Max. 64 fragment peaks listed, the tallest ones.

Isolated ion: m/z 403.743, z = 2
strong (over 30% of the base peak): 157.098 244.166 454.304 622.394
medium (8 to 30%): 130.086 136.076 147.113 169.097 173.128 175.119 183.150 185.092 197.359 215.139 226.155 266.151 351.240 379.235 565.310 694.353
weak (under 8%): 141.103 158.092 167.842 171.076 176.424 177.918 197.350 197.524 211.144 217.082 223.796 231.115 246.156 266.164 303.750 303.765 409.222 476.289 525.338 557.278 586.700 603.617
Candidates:
#1 SPPAPLPK: 0.99
Modifications: none
Formula: C38H63N9O10
Bonds covered: 5 of 7
From protein: Microtubule-associated protein (MAP4, A0A3Q2LJQ0)
Location: 1894-1901
Observed mass: 805.471 Da
Labelled peaks:
130.09: y1-NH3+
141.10: internal PA-CO
147.11: y1+
157.10: a2+
169.10: internal PA
183.15: internal PL-CO
185.09: b2+
211.14: internal PL
226.16: y2-H2O+
244.17: y2+
266.15: internal PPA
379.24: internal PAPL
454.30: y4+
476.29: internal PPAPL
525.34: y5+
622.39: y6+

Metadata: Species: Equus caballus. Conditions of this sample: material: dental pulp of cheek tooth; extract: guanidine hydrochloride extract. The digest was prepared with trypsin. Measured on Q Exactive HF.